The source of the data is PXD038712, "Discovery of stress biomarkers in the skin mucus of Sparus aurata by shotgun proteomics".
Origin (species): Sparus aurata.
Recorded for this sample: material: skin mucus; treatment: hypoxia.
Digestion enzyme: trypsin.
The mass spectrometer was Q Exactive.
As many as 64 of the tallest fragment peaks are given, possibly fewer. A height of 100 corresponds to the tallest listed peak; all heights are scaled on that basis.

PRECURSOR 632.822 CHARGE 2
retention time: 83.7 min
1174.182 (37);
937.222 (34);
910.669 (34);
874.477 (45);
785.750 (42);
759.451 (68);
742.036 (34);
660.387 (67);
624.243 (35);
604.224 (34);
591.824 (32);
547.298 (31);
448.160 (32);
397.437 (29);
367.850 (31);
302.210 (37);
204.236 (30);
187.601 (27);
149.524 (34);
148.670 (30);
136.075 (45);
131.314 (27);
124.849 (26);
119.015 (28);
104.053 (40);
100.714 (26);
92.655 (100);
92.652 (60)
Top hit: MGTTDVLIAGMR
Conf.: probable
Mods: none | Formula: C52H93N15O17S2 | Theoretical neutral mass: 1263.6315 Da | Share of listed intensity explained: 23% | Backbone bonds with an ion: 4 of 11 | Precursor neutral mass: 1263.629 Da | Order taken from the database: M1-T4, I8-R12
Peak assignments: 547.298: y5; 660.387: y6; 759.451: y7; 874.477: y8; 104.053: imm M